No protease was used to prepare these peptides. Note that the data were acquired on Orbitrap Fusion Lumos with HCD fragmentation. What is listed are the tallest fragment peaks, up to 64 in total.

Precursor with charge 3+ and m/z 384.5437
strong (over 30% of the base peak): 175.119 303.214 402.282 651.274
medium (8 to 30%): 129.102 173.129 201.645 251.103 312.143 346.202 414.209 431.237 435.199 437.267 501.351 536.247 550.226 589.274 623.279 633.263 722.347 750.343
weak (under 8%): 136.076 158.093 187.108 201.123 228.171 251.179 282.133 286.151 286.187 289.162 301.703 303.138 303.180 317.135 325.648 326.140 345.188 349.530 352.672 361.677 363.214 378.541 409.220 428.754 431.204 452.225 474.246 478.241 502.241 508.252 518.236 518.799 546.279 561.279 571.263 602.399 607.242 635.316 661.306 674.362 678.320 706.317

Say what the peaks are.
136.076 → immonium Y
158.093 → y1-NH3
173.129 → int(TV-CO)
175.119 → y1
201.123 → int(TV)
201.645 → y3²⁺
228.171 → int(VK)
251.103 → a2
251.179 → y4²⁺
286.187 → y2-NH3
301.703 → y5²⁺
303.214 → y2
317.135 → b5-H2O²⁺
326.140 → b5²⁺
346.202 → y8³⁺
378.541 → precursor-H2O³⁺
402.282 → y3
428.754 → y7-NH3²⁺
435.199 → b3
437.267 → y7²⁺
501.351 → y4
518.799 → y8²⁺
536.247 → int(YRDT)
550.226 → b4
602.399 → y5
623.279 → a5
633.263 → b5-H2O
651.274 → b5
722.347 → a6
750.343 → b6

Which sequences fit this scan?
DYRDTVVKR [confident]